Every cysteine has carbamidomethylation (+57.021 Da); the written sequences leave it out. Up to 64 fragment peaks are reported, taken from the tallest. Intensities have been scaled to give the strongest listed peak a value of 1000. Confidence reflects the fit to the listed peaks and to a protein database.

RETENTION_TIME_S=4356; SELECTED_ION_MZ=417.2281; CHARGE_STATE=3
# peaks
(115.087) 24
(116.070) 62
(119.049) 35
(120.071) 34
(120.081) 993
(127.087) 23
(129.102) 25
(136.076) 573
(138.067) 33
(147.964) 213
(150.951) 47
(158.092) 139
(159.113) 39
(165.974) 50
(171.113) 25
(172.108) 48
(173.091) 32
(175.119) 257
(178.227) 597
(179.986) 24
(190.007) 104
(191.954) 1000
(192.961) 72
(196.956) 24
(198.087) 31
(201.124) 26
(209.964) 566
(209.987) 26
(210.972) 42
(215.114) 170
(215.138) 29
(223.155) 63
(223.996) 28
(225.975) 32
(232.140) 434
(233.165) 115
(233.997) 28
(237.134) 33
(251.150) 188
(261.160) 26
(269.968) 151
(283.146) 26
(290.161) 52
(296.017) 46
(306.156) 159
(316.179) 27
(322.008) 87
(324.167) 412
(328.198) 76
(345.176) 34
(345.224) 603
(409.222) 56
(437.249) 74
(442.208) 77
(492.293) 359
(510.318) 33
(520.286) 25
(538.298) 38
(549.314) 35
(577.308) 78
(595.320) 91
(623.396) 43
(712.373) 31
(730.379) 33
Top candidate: SVHLTGYFLGR
Certainty: confident, 99%
Modified residues: none | Molecular formula: C58H88N16O15 | Backbone bonds with an ion: 8 of 10 | Residues the ladder does not order: S1-H3
Ion assignments: 120.081: imm F, 136.076: imm Y, 158.092: y1-NH3, 159.113: a2, 171.113: internal-LG, 175.119: y1, 215.114: y2-NH3, 215.138: internal-LT, 223.155: internal-HL-CO, 232.140: y2, 233.165: internal-FL-CO, 237.134: internal-VH, 251.150: internal-HL, 261.160: internal-FL, 306.156: b3-H2O, 324.167: b3, 328.198: y3-NH3, 345.224: y3, 409.222: internal-HLTG, 437.249: b4, 492.293: y4, 520.286: b5-H2O, 538.298: b5, 577.308: b6-H2O, 595.320: b6, 712.373: y6

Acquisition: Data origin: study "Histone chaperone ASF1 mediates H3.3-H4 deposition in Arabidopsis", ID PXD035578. Organism(s): Arabidopsis thaliana. Experimental condition: strain: Col-0; method: IP-MS, 140 min gradient, Orbitrap. The protease used was trypsin. The technique used to fragment the peptides was HCD.